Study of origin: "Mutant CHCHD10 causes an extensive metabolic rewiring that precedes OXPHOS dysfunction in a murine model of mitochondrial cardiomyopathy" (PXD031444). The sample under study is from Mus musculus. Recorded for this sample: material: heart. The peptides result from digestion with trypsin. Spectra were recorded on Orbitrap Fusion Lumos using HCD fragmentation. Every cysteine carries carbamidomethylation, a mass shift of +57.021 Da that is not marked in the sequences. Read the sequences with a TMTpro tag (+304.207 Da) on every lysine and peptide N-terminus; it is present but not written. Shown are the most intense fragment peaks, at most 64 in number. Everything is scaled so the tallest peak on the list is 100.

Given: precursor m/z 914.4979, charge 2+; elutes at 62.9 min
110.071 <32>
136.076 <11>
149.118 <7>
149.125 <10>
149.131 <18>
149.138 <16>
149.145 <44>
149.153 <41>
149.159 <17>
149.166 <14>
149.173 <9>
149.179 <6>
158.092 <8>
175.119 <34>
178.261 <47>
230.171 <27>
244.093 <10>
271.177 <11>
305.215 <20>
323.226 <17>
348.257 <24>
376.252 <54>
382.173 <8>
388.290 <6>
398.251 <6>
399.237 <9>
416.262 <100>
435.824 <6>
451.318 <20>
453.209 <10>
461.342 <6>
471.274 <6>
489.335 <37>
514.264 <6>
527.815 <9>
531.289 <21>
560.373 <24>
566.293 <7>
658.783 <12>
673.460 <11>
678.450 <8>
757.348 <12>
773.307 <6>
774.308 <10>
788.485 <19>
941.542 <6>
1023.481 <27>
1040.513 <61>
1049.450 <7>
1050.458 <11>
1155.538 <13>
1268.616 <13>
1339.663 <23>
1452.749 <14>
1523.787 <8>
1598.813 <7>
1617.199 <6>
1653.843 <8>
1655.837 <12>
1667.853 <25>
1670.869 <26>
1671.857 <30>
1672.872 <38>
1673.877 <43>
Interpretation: ALAIDH(+15.99)LNEDQLR (confidence 0.90)
Molecular formula: C72[13C]7H131N21[15N]2O26
Calculated mass: 1826.9811 Da
Precursor mass error: +0.1 ppm
Explained intensity: 52%
Cleavages seen: 10 of 12
What each peak is: y1 at 175.119 | y3 at 416.262 | y4 at 531.289 | y8 at 1040.513 | y9 at 1155.538 | y10 at 1268.616 | y11 at 1339.663 | y12 at 1452.749 | b1 at 376.252 | b2 at 489.335 | b3 at 560.373 | b4 at 673.460 | b5 at 788.485 | b6 at 941.542 | b6²⁺ at 471.274 | b7²⁺ at 527.815 | y1-NH3 at 158.092 | y2-NH3 at 271.177 | y3-H2O at 398.251 | y3-NH3 at 399.237 | y4-NH3 at 514.264 | y6-NH3 at 757.348 | y8-NH3 at 1023.481 | a1 at 348.257 | a2 at 461.342 | int(NE) at 244.093 | int(IDH(+15.99)) at 382.173 | int(AIDH(+15.99)) at 453.209 | Imm-H at 110.071 | tag ion at 305.215